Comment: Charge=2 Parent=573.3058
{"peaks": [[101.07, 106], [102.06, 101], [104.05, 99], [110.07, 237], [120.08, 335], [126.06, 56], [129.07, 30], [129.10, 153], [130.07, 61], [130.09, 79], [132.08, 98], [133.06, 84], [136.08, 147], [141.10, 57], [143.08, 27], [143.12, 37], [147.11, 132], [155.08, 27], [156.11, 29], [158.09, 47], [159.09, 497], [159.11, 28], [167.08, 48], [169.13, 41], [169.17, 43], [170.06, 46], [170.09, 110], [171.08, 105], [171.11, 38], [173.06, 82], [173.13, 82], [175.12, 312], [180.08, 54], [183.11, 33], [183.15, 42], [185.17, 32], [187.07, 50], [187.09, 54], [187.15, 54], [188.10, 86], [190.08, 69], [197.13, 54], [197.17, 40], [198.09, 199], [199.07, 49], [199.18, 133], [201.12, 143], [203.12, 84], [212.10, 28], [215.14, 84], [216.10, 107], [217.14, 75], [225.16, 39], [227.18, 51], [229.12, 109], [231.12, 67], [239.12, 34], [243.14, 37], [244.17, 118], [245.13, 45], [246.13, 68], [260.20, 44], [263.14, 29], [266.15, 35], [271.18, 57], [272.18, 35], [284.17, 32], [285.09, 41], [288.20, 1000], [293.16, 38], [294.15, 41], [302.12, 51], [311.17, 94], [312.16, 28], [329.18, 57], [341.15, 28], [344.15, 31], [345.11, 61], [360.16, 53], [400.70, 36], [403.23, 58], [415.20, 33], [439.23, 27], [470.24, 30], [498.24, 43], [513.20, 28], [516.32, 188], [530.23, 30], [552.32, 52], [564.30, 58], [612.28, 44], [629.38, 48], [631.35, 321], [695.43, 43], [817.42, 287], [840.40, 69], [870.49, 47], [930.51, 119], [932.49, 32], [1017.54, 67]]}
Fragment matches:
288.20 → y2
159.09 → W immonium
631.35 → y5
175.12 → y1
817.42 → y6
198.09 → b2-H2O
516.32 → y4
201.12 → int SL
930.51 → y7
229.12 → int DL
216.10 → b2
101.07 → a1
311.17 → b3-H2O
188.10 → a2
173.13 → int SL-CO
840.40 → b7-H2O
1017.54 → y8
564.30 → precursor-H2O 2+
403.23 → y3
271.18 → y2-NH3
329.18 → b3
302.12 → int WD
199.07 → b2-NH3
158.09 → y1-NH3
612.28 → b5-H2O
498.24 → b4-NH3
400.70 → y6-NH3 2+
183.11 → int SL-H2O
415.20 → int LWD
344.15 → int DLD
530.23 → int WDLD
312.16 → b3-NH3
Call: QSLWDLDIR (0.99)
Calculated mass: 1144.5877 Da
Precursor mass error: +8.2 ppm
Explained intensity: 50%
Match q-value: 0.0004
Taxon: Candida albicans
Measured neutral mass: 1144.597 Da

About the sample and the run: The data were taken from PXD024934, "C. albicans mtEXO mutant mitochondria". Species of origin: Candida albicans. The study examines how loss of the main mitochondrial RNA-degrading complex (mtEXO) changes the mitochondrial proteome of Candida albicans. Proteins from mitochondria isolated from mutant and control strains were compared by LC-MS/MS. Conditions of this sample: material: isolated mitochondria; extract: FASP trypsin digest. The digest was prepared with trypsin. Fragmentation: HCD; instrument: LTQ Orbitrap Elite.